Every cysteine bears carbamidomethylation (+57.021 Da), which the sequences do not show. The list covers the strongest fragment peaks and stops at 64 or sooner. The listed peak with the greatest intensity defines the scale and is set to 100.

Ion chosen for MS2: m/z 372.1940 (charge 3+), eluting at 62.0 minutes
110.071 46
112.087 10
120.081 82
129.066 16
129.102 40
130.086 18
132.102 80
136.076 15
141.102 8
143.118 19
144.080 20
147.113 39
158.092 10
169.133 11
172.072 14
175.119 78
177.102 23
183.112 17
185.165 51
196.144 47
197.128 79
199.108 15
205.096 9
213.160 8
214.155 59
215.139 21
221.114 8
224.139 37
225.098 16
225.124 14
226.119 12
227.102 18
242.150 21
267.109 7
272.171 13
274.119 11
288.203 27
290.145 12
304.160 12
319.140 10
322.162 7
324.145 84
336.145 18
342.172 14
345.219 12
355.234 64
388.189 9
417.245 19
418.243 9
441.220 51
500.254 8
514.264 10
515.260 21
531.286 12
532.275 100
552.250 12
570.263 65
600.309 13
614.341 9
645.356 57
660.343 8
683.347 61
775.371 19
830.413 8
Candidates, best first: {"LNGFLEHER": "99%"}
Modified residues: none
Calculated monoisotopic mass: 1113.5567 Da
Mass error: +3.1 ppm
Explained intensity: 26%
Cleavages seen: 6 of 8
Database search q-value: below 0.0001
Stretches of unproven order: L1-G3
What each peak is: y1 (175.119), y2 (304.160), y3 (441.220), y3++ (221.114), y4 (570.263), y5 (683.347), y6 (830.413), y1-NH3 (158.092), y4-H2O (552.250), int NGF (319.140), Imm-H (110.071), Imm-R-NH3 (112.087), Imm-F (120.081)

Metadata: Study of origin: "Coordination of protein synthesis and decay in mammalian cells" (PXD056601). Taxonomy: Mus musculus. For digestion, trypsin was used. The measurements used Orbitrap Exploris 480 as the mass spectrometer and HCD for fragmentation.